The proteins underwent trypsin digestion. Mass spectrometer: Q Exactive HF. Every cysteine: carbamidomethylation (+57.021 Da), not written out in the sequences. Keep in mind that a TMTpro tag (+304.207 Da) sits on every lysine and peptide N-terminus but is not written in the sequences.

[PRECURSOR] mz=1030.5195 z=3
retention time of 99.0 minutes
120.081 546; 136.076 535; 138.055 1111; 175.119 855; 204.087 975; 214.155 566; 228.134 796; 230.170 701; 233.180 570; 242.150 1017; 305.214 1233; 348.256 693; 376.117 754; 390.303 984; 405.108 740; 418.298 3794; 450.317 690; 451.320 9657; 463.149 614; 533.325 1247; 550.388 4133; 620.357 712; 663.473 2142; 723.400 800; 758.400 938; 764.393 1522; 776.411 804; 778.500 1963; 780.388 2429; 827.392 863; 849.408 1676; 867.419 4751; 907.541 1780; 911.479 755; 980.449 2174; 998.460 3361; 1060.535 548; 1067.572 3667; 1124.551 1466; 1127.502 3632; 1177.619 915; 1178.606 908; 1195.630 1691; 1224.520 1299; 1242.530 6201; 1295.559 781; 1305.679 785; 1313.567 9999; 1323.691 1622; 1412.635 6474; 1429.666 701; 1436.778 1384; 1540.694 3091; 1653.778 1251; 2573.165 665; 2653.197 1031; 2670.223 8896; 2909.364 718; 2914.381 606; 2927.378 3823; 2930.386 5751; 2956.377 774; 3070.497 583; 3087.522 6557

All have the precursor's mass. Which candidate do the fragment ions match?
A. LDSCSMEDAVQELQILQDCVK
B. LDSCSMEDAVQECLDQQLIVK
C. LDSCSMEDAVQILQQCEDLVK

Option C.

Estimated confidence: secure
Annotated peaks:
1313.567,b9
451.320,y1
1412.635,b10
1242.530,b8
867.419,b5
550.388,y2
418.298,b1
1067.572,y6
1127.502,b7
998.460,b6
1540.694,b11
780.388,b4
980.449,b6-H2O
663.473,y3
778.500,y4
907.541,y5
1195.630,y7
849.408,b5-H2O
1323.691,y8
1436.778,y9
1224.520,b8-H2O
1653.778,b12
533.325,b2
305.214,whole tag
242.150,int(QI)
390.303,a1
1177.619,y7-H2O
1178.606,y7-NH3
228.134,int(VQ)
1305.679,y8-H2O
1295.559,b9-H2O
376.117,int(MED)
405.108,int(CED)
620.357,b3
463.149,int(SMED)
214.155,int(QI-CO)